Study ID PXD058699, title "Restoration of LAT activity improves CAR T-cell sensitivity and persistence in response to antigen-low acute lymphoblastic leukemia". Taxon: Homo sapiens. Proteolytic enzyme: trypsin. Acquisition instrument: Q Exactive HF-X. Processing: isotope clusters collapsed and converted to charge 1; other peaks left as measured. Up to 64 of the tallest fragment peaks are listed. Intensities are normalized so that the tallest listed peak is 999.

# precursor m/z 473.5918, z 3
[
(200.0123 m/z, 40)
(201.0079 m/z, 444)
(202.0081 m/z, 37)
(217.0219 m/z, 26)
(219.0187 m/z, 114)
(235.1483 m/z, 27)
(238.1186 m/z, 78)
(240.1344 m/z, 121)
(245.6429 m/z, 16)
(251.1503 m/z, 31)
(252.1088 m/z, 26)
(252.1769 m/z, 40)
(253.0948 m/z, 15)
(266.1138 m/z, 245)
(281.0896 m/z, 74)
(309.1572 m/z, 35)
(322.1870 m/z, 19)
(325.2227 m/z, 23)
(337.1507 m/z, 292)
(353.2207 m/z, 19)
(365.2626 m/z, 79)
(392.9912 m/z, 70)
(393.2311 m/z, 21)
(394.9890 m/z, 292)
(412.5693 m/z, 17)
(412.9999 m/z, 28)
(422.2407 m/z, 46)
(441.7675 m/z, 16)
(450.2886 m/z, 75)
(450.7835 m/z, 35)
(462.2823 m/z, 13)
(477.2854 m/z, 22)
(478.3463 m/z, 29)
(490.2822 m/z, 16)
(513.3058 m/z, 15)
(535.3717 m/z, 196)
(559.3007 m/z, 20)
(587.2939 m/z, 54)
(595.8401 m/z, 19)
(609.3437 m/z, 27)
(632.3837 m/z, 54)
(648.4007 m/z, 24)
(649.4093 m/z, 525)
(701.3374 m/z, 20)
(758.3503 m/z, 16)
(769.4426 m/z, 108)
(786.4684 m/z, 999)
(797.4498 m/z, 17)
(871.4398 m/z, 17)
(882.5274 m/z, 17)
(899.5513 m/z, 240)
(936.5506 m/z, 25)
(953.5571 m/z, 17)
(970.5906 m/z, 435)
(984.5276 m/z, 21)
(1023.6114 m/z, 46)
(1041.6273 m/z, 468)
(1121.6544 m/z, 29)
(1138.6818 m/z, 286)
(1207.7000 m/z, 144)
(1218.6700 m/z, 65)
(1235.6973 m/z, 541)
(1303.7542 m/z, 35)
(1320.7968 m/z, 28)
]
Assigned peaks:
252.1769,y2
365.2626,y3
478.3463,y4
535.3717,y5
649.4093,y6
786.4684,y7
899.5513,y8
970.5906,y9
1041.6273,y10
1138.6818,y11
281.0896,b2
235.1483,y2-NH3
632.3837,y6-NH3
769.4426,y7-NH3
882.5274,y8-NH3
441.7675,y8-NH3^2
953.5571,y9-NH3
477.2854,y9-NH3^2
1121.6544,y11-NH3
1207.7000,y12-H3PO4
422.2407,b5-H3PO4
253.0948,a2
240.1344,PAA internal
251.1503,LH internal
252.1088,HN internal
322.1870,ALH internal
353.2207,PAAL internal
393.2311,AALH internal
490.2822,PAALH internal
ID: LS[+79.9663]PAALHNGLLAR[+6.0201]
Estimated confidence: 0.99
Other possibilities: none
Mods: phosphorylation on S2 and a heavy SILAC label on R13
Theoretical neutral mass: 1417.7538 Da
Precursor mass error: -0.2 ppm
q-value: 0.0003
From protein: Fibrosin-1-like protein (FBRSL1, Q9HCM7)
Protein positions: 976-988
Neutral mass: 1417.754 Da